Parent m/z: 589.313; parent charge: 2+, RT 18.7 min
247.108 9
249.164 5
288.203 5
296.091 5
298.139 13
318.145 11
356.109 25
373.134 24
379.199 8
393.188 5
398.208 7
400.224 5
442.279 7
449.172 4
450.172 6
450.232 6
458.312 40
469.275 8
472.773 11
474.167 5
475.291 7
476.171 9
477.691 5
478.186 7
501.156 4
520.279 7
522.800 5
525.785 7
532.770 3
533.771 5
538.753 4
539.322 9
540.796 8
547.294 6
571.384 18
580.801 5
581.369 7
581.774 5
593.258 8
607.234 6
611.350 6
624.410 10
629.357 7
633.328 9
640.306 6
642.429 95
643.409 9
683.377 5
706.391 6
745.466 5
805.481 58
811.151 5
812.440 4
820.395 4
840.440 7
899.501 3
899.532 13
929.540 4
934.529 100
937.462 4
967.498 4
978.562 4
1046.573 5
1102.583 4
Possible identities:
1. DQEYALAVLR (near certain)
Modifications: none
Chemical formula: C52H84N14O17
Theoretical neutral mass: 1176.6139 Da
Explained intensity: 53%
Bond coverage: 6 of 9
Source protein: Citramalate synthase (Amuc_2039, B2UP78)
Location: 155-164
Stretches of unproven order: D1-Q2, A7-V8, L9-R10
Matched peaks: [(934.529, "y(8)"), (642.429, "y(6)"), (805.481, "y(7)"), (458.312, "y(4)"), (356.109, "b(3)-NH3"), (373.134, "b(3)"), (571.384, "y(5)"), (607.234, "b(5)"), (580.801, "precursor-NH3++"), (522.800, "y(9)-H2O++"), (288.203, "y(2)")]

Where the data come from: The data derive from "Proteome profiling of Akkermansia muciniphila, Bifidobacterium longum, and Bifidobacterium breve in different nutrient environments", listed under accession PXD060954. The sample was obtained from Akkermansia muciniphila ATCC BAA-835. Recorded for this sample: strain: ATCC BAA-835; treatment: monoculture; medium: BHI base medium; material: cell pellet; time: 24 h. Protease used: trypsin. These spectra were measured on timsTOF Pro.